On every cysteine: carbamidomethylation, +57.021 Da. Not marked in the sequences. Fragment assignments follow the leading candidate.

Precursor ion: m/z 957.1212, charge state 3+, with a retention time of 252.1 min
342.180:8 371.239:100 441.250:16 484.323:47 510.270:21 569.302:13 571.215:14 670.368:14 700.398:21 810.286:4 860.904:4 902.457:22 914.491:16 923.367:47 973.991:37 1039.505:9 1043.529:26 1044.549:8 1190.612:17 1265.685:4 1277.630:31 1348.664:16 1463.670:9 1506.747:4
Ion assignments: 371.239 is y3+ | 484.323 is y4+ | 700.398 is y6+ | 914.491 is y8+ | 1043.529 is y9+ | 1190.612 is y10+ | 1277.630 is y11+ | 1348.664 is y12+ | 1506.747 is y14+ | 973.991 is y18++ | 810.286 is b7+ | 923.367 is b8+ | 342.180 is internal-PPF | 441.250 is internal-PPFV
Proposed peptide: CFDGACVLPPFVSAASFEDVTDIPVR (0.90)
Mods: only the fixed ones
Calculated monoisotopic mass: 2868.3463 Da
Error: -1.6 ppm
Species: Pseudomonas putida
Neutral mass: 2868.342 Da

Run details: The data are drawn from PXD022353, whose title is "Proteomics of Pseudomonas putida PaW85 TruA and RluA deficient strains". The sample material stems from Pseudomonas putida KT2440. Sample details: strain: PaW85 (KT2440 isogenic); material: whole cells; genotype: wild type; medium: M9 glucose + casamino acids; time: mid-log phase. Peptides were generated by digestion with trypsin. The data come from LTQ Orbitrap XL.